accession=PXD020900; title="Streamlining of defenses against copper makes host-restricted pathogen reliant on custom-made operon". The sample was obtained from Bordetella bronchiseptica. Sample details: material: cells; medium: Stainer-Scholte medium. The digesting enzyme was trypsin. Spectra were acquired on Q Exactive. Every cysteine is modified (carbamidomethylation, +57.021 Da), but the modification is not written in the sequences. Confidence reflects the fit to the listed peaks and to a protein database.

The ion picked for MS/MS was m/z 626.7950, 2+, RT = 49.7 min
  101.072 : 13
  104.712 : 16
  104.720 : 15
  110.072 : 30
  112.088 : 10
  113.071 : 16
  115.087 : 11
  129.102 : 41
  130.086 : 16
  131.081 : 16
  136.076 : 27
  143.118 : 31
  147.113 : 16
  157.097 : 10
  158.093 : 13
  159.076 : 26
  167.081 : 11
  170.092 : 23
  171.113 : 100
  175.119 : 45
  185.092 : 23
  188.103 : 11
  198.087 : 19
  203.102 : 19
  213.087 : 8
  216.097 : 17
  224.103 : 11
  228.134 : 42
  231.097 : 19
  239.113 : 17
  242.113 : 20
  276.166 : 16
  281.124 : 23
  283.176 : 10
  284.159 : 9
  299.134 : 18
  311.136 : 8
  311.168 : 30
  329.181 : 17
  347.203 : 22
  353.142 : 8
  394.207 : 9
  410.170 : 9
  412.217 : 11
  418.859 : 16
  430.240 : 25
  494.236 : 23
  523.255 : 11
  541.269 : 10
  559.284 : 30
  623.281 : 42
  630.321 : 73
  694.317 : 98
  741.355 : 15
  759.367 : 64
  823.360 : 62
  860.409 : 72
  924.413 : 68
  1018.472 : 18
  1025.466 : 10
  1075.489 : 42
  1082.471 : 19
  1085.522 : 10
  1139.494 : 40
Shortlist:
* LGGTTEAEM[Oxidation]ATR (99%)
Molecular formula: C49H85N15O21S; Mass error: -0.9 ppm; Matched intensity: 70%; Bonds covered: 11 of 11; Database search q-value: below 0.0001; Protein: Leucine--tRNA ligase (leuS, Q7WH33); Residues: 302-313; Species: Bordetella bronchiseptica; Residues whose order the peaks leave open: none
Peak identities: y1 (175.12), y2 (276.17), y3 (347.20), y4 (494.24), y5 (623.28), y6 (694.32), y7 (823.36), y8 (924.41), y9 (1025.47), y10 (1082.47), y11 (1139.49), b2 (171.11), b3 (228.13), b4 (329.18), y1-NH3 (158.09), y4-CH4SO (430.24), y5-CH4SO (559.28), y6-CH4SO (630.32), y7-CH4SO (759.37), y8-CH4SO (860.41), y10-CH4SO (1018.47), b4-H2O (311.17), b5-H2O (412.22), b6-H2O (541.27), a2 (143.12), int. GT-CO (131.08), int. GT (159.08), int. TT-H2O (185.09), int. GGT-H2O (198.09), int. TT (203.10), int. TE-H2O (213.09), int. GGT (216.10), int. TE (231.10), imm R-NH3 (112.09)